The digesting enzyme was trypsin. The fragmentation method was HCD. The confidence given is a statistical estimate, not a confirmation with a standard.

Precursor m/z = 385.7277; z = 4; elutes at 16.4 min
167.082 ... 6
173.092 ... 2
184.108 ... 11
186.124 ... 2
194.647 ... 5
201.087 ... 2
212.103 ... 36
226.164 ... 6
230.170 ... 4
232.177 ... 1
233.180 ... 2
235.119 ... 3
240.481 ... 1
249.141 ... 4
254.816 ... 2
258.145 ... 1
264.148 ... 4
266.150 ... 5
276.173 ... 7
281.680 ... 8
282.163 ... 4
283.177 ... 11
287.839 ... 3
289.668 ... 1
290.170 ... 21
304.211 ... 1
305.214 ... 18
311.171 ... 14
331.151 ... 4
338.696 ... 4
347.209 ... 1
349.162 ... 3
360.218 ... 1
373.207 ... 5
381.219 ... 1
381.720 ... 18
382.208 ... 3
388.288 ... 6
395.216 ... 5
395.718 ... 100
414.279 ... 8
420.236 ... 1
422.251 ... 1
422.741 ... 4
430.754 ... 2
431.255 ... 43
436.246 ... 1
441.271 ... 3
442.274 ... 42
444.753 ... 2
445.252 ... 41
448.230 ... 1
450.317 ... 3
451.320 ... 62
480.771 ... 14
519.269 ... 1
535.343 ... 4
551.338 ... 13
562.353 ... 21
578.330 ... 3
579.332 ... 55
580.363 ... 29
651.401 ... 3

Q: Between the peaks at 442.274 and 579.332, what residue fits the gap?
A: The distance between the peaks is 137.058, which fits the residue mass of histidine (H), 137.059.

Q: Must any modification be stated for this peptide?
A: Yes. Mods: a TMTpro tag on the N-terminus and a TMTpro tag on K8.

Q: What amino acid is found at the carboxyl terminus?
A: Residue: lysine (K).

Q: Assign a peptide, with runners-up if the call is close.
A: [TMTpro]-HHPNVAEK[TMTpro], probability 0.99

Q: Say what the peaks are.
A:
int AE-CO 173.092
int PN-CO 184.108
int AE 201.087
int PN 212.103
y1++ 226.164
int HP 235.119
b4+++ 264.148
y2-H2O++ 281.680
b2++ 290.170
tag ion 305.214
int PNV 311.171
b3++ 338.696
int HPN 349.162
int PNVA 382.208
b4++ 395.718
a1+ 414.279
b5-H2O++ 436.246
b1+ 442.274
b5++ 445.252
int HPNV 448.230
y1+ 451.320
b6++ 480.771
a2+ 551.338
y2-H2O+ 562.353
b2+ 579.332
y2+ 580.363
y3+ 651.401

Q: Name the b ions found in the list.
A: b1, b2, b3, b4, b5 and b6.

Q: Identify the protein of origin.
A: Lysyl endopeptidase (Q7M135, Lysobacter enzymogenes), residues 148 to 155 (shared; other genes: 1).

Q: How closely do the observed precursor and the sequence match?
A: Theoretical m/z = 385.7276, thus error = +0.2 ppm.

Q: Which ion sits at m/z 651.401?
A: m/z 651.401 is assigned as y3+, that is, the last 3 residues (AEK), charge 1+.